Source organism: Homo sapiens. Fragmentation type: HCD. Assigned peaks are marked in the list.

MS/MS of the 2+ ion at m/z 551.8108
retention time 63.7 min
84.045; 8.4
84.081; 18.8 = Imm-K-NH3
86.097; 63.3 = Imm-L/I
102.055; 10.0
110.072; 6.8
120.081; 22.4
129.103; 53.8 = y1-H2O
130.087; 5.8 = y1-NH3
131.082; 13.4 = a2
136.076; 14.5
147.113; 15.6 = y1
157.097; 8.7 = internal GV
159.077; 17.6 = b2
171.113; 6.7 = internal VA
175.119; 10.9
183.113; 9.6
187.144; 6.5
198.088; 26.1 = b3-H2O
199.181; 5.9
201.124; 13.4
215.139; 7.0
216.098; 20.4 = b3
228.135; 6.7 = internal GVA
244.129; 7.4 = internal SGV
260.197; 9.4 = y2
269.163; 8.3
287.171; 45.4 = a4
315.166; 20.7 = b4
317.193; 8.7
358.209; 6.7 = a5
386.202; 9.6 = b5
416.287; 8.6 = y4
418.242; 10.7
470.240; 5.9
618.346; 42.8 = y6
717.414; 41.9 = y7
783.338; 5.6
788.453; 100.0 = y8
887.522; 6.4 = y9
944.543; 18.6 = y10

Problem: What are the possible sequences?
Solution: ASGVAVSDGVIK
Assignment confidence: 0.99

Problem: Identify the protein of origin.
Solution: Cofilin-1 (CFL1, P23528), residues 2 to 13.

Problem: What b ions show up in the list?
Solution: b2, b3, b4 and b5.

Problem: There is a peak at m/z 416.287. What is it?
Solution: The peak at m/z 416.287 comes from y4, that is, the last 4 residues (GVIK), charge 1+.